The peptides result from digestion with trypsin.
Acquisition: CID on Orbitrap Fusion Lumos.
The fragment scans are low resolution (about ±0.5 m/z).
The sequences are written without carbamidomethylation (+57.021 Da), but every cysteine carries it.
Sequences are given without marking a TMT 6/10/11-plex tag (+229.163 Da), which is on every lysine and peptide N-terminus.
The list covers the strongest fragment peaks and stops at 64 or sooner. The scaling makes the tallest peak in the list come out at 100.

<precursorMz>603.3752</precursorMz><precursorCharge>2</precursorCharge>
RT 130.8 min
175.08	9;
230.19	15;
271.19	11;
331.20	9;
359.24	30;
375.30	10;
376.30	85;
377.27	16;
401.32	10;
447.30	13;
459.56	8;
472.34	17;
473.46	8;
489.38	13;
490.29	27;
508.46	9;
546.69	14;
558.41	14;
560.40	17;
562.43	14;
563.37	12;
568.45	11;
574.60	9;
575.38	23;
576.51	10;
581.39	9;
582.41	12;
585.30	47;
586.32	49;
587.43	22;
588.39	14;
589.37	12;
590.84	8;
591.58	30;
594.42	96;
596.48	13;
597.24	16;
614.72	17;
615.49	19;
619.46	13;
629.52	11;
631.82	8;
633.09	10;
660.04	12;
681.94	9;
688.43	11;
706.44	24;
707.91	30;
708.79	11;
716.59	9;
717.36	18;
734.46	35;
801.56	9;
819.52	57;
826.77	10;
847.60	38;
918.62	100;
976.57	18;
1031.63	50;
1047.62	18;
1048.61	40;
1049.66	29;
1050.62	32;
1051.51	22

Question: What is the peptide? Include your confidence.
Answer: EIFSLVLR
Match confidence: 99%
Other contenders: none close

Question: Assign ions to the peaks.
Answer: 175.08 [y1+]; 271.19 [y2-NH3+]; 331.20 [a1+]; 359.24 [b1+]; 472.34 [b2+]; 587.43 [y5+]; 594.42 [parent-H2O++]; 619.46 [b3+]; 688.43 [b4-H2O+]; 706.44 [b4+]; 734.46 [y6+]; 801.56 [b5-H2O+]; 819.52 [b5+]; 847.60 [y7+]; 918.62 [b6+]; 1031.63 [b7+]